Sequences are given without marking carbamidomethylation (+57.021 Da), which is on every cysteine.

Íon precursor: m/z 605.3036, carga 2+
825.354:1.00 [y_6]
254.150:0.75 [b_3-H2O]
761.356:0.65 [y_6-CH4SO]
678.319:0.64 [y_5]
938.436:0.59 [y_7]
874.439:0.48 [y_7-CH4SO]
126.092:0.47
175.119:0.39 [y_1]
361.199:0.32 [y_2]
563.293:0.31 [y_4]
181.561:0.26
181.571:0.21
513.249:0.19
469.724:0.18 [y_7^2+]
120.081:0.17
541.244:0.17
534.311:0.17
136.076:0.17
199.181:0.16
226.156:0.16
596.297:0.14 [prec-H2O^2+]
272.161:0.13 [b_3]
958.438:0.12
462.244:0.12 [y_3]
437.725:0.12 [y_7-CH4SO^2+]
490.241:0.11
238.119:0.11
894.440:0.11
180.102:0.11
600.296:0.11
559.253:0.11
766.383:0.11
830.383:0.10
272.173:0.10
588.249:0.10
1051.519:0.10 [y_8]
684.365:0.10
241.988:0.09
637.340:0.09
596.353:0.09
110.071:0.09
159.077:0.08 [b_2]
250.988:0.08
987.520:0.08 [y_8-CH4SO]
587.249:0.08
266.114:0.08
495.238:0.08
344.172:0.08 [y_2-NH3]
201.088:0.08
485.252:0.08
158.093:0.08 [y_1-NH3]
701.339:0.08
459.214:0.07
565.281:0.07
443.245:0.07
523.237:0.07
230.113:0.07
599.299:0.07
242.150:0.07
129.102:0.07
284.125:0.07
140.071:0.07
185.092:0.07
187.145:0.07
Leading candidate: GTLLM(ox)DTTWR
Match confidence: very high
Alternative assignments: nothing close
Molecular formula: C52H84N14O17S; Calculated monoisotopic mass: 1208.5860 Da; Mass error: +5.5 ppm; Bond coverage: 8 of 9; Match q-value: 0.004; Measured neutral mass: 1208.593 Da; Specificity: one end was not made by the enzyme; Residues whose order the peaks leave open: G1-T2

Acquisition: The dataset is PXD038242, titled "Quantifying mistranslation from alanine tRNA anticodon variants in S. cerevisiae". The sample was taken from Saccharomyces cerevisiae. Sample details: material: cells; medium: medium lacking leucine and uracil. Digestion: trypsin. How were the spectra acquired? On Orbitrap Eclipse, using HCD.